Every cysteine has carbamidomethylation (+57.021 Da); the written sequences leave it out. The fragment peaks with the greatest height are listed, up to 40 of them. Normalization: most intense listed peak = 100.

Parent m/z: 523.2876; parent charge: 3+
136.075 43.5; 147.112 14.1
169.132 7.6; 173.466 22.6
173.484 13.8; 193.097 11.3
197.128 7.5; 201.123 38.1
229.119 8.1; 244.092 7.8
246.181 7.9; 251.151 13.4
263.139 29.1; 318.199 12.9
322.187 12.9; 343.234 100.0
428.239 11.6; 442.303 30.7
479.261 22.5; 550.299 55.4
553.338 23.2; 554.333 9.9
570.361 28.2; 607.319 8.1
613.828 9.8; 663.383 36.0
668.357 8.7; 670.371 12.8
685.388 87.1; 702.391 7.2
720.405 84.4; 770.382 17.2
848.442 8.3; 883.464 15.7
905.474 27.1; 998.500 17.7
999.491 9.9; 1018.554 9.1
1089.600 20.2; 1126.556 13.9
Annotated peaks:
ion	m/z
imm(Y)	136.075
y1	147.112
VP-CO internal	169.132
VP internal	197.128
a2	201.123
b2	229.119
DQ internal	244.092
y2	246.181
LH internal	251.151
LHA internal	322.187
y3	343.234
y4	442.303
b4	479.261
b5	550.299
y5-NH3	553.338
y5	570.361
y11++	613.828
b6	663.383
y6-NH3	668.357
y12++	670.371
y6	685.388
b7-H2O	702.391
b7	720.405
y7	848.442
b8	883.464
y8	905.474
b9	998.500
y9	1018.554
y10	1089.600
b10	1126.556
Suggested sequence: DLLHALGYDQVPVK - almost certain, 99%
PTMs: none | Molecular formula: C72H114N18O21 | Monoisotopic mass: 1566.8406 Da | Bond coverage: 12 of 13 | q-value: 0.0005

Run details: The sample is from Schizosaccharomyces japonicus. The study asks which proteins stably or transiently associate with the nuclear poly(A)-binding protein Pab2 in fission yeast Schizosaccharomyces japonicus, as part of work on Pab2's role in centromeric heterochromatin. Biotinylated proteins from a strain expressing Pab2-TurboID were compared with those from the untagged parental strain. Digestion enzyme: trypsin. MS/MS on Orbitrap Fusion, fragmentation by HCD.